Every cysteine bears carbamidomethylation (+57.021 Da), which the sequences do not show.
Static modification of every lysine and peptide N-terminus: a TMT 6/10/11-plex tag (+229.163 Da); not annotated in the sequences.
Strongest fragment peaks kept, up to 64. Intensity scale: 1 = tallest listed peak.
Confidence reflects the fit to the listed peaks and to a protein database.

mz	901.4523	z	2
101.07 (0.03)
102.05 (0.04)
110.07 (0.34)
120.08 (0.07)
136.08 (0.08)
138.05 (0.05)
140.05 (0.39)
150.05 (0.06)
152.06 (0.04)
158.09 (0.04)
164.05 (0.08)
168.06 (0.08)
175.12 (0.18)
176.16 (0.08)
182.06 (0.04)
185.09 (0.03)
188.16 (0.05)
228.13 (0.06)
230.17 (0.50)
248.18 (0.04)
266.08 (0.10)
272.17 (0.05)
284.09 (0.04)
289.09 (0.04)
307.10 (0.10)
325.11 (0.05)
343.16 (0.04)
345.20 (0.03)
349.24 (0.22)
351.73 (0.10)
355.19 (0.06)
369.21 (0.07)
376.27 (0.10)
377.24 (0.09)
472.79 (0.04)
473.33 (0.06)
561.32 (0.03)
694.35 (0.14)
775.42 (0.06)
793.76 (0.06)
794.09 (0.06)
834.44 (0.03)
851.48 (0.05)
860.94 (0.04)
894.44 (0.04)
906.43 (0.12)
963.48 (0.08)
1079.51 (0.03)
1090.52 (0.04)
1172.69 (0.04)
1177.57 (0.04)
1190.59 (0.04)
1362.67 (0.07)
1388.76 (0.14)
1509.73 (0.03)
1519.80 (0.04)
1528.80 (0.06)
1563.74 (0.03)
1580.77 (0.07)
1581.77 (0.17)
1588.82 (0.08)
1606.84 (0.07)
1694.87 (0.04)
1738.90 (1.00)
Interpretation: FM(+15.99)TVDEGEVVQFR
Conf.: highly likely
Elemental formula: C77[13C]4H125N18[15N]O25S
Precursor neutral mass: 1800.890 Da
Stretches of unproven order: M2-T3, V4-D5, G7-F12
Fragment ions: 101.07 -> Imm-Q, 102.05 -> Imm-E, 120.08 -> Imm-F, 158.09 -> y1-NH3, 175.12 -> y1, 230.17 -> whole tag, 349.24 -> a1, 377.24 -> b1, 561.32 -> b3-CH4SO, 775.42 -> b5-CH4SO, 834.44 -> y7, 963.48 -> y8, 1090.52 -> b8-CH4SO, 1177.57 -> y10

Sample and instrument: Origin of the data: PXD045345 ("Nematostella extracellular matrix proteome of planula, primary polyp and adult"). The sample was prepared from Nematostella vectensis. Sample conditions: material: decellularized mesoglea (extracellular matrix). Proteolysis was carried out with trypsin. Note that the instrument was Q Exactive.